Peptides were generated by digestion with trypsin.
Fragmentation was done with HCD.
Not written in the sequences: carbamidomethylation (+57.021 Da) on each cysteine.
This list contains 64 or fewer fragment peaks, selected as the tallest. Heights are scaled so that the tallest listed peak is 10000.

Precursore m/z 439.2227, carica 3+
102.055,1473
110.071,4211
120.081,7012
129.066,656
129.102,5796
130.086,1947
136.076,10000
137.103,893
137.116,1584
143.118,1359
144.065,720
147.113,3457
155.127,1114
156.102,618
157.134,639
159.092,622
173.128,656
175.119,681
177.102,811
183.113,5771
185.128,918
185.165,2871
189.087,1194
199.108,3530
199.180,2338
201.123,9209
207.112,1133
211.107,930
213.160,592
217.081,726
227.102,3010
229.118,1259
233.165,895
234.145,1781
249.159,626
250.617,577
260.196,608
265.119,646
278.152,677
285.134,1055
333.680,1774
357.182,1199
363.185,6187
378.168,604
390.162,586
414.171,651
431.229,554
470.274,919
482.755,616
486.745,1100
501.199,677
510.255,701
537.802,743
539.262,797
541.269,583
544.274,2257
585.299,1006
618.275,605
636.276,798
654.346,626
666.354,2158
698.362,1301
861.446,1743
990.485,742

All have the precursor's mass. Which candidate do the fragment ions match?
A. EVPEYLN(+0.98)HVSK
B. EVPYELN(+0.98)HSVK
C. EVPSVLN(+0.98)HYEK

A
Matching the b and y ions to the spectrum gives 10 for A, 7 for B and 4 for C.

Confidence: almost certain
Assigned peaks:
y1 +K: 147.11
y2 +S: 234.15
y4 +HV: 470.27
y5 +N(+0.98): 585.30
y7 +YL: 861.45
y7^2+: 431.23
y8 +E: 990.49
y9^2+ +P: 544.27
y9^3+: 363.19
b2 +EV: 229.12
b5 +PEY: 618.28
y1-18: 129.10
y1-17: 130.09
y8-18^2+: 486.75
b2-18: 211.11
a1: 102.06
a2: 201.12
Imm-H: 110.07
Imm-Y: 136.08